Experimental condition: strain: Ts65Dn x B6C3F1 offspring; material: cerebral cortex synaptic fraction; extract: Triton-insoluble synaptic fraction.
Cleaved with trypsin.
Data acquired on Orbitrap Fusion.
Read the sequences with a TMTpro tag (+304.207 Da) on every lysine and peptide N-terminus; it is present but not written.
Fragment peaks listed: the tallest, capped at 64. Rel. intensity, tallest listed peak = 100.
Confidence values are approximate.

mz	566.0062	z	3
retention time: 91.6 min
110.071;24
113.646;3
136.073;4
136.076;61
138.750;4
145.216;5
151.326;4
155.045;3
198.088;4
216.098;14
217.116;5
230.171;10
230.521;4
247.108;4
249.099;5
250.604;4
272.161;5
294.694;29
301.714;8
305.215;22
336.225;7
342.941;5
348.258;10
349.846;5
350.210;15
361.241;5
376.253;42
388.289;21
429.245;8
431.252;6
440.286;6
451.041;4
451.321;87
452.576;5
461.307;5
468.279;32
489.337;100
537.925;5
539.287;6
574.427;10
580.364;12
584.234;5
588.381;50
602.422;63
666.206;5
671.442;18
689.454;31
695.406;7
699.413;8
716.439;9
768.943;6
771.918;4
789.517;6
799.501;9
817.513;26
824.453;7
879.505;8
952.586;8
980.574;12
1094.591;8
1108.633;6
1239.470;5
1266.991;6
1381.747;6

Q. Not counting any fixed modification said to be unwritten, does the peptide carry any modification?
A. No, nothing to report.

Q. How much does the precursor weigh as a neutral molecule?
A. Multiplying (m/z − 1.00728) by 3 gives a neutral mass of 1694.997 Da.

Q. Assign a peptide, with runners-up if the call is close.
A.
  ALISQYQHK (confidence 0.99)

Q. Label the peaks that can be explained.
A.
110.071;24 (immonium H)
113.646;3 (?)
136.073;4 (?)
136.076;61 (immonium Y)
138.750;4 (?)
145.216;5 (?)
151.326;4 (?)
155.045;3 (?)
198.088;4 (internal SQ-H2O)
216.098;14 (internal SQ)
217.116;5 (?)
230.171;10 (?)
230.521;4 (?)
247.108;4 (?)
249.099;5 (?)
250.604;4 (?)
272.161;5 (?)
294.694;29 (y2++)
301.714;8 (?)
305.215;22 (intact tag)
336.225;7 (?)
342.941;5 (?)
348.258;10 (a1+)
349.846;5 (?)
350.210;15 (y3-NH3++)
361.241;5 (?)
376.253;42 (b1+)
388.289;21 (?)
429.245;8 (?)
431.252;6 (?)
440.286;6 (?)
451.041;4 (?)
451.321;87 (y1+)
452.576;5 (?)
461.307;5 (?)
468.279;32 (?)
489.337;100 (b2+)
537.925;5 (?)
539.287;6 (y6-NH3++)
574.427;10 (a3+)
580.364;12 (?)
584.234;5 (?)
588.381;50 (y2+)
602.422;63 (b3+)
666.206;5 (?)
671.442;18 (b4-H2O+)
689.454;31 (b4+)
695.406;7 (?)
699.413;8 (y3-NH3+)
716.439;9 (y3+)
768.943;6 (?)
771.918;4 (?)
789.517;6 (a5+)
799.501;9 (b5-H2O+)
817.513;26 (b5+)
824.453;7 (?)
879.505;8 (y4+)
952.586;8 (a6+)
980.574;12 (b6+)
1094.591;8 (y6+)
1108.633;6 (b7+)
1239.470;5 (?)
1266.991;6 (?)
1381.747;6 (?)

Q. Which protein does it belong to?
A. Dedicator of cytokinesis protein 3 (Dock3, Q8CIQ7), residues 1520 to 1528.